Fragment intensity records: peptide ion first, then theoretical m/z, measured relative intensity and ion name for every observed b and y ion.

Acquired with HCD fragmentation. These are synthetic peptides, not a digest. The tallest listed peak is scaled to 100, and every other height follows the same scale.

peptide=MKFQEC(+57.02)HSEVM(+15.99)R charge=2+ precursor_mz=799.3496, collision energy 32
* 175.1190:65 = y1
* 260.1427:66 = b2
* 322.1544:22 = y2
* 407.2112:64 = b3
* 421.2228:26 = y3
* 535.2697:15 = b4
* 550.2654:20 = y4
* 637.2974:34 = y5
* 638.7761:18 = b10 2+
* 664.3123:23 = b5
* 669.7819:100 = y10 2+
* 733.8294:24 = y11 2+
* 774.3563:30 = y6
* 934.3870:62 = y7
* 961.4019:23 = b7
* 1063.4296:61 = y8
* 1177.4764:24 = b9
* 1191.4882:32 = y9
* 1276.5449:30 = b10
* 1338.5565:20 = y10

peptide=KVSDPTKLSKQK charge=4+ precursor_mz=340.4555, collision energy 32
* 147.1128:36 = y1
* 228.1707:16 = b2
* 275.1714:36 = y2
* 302.1949:4 = y5 2+
* 310.5308:28 = y8 3+
* 315.2027:24 = b3
* 366.2423:20 = y6 2+
* 403.2664:20 = y3
* 416.7662:28 = y7 2+
* 430.2296:52 = b4
* 465.2926:40 = y8 2+
* 490.2984:80 = y4
* 603.3824:100 = y5
* 731.4774:28 = y6
* 832.5251:20 = y7

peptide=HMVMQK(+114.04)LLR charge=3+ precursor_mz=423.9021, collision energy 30
* 175.1190:36 = y1
* 201.1472:2 = y3 2+
* 269.1067:45 = b2
* 288.2030:58 = y2
* 322.2161:3 = y4 2+
* 368.1751:59 = b3
* 401.2871:100 = y3
* 435.2097:5 = b6 2+
* 451.7657:2 = y6 2+
* 499.2156:34 = b4
* 627.2742:25 = b5
* 643.4250:32 = y4
* 771.4835:9 = y5
* 869.4120:2 = b6
* 902.5240:3 = y6
* 982.4961:1 = b7

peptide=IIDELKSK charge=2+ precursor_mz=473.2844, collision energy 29
* 147.1128:6 = y1
* 227.1754:18 = b2
* 234.1448:6 = y2
* 342.2024:4 = b3
* 360.2003:2 = y6 2+
* 362.2398:7 = y3
* 416.7424:9 = y7 2+
* 471.2449:5 = b4
* 475.3239:8 = y4
* 604.3665:10 = y5
* 719.3934:100 = y6
* 832.4775:31 = y7

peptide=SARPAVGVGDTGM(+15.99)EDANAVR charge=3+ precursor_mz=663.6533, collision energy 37
* 158.0924:6 = b3 2+
* 159.0764:7 = b2
* 175.1190:39 = y1
* 274.1874:12 = y2
* 315.1775:30 = b3
* 320.1823:9 = b7 2+
* 345.2245:18 = y3
* 369.7165:5 = b8 2+
* 398.2272:3 = b9 2+
* 455.7407:2 = b10 2+
* 459.2674:26 = y4
* 461.2084:4 = y8 2+
* 483.2674:21 = b5
* 506.2645:4 = b11 2+
* 530.3045:80 = y5
* 534.7753:3 = b12 2+
* 582.3358:34 = b6
* 639.3573:100 = b7
* 645.3315:72 = y6
* 738.4257:47 = b8
* 774.3741:87 = y7
* 795.4471:26 = b9
* 910.4741:89 = b10
* 921.4095:11 = y8
* 951.4603:3 = y19 2+
* 978.4309:18 = y9
* 1011.5218:9 = b11
* 1068.5432:22 = b12
* 1079.4786:5 = y10
* 1251.5270:3 = y12

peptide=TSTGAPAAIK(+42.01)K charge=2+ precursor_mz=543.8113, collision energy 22
* 147.1128:4 = y1
* 189.0870:16 = b2
* 290.1347:2 = b3
* 317.2183:7 = y2
* 335.2183:13 = y6 2+
* 347.1561:3 = b4
* 370.7369:2 = y7 2+
* 418.1932:26 = b5
* 430.3024:3 = y3
* 449.7715:32 = y9 2+
* 493.2875:5 = y10 2+
* 501.3395:2 = y4
* 572.3766:2 = y5
* 586.2831:1 = b7
* 657.3203:1 = b8
* 669.4294:100 = y6
* 740.4665:7 = y7
* 770.4043:2 = b9
* 797.4880:22 = y8
* 898.5356:23 = y9
* 940.5098:3 = b10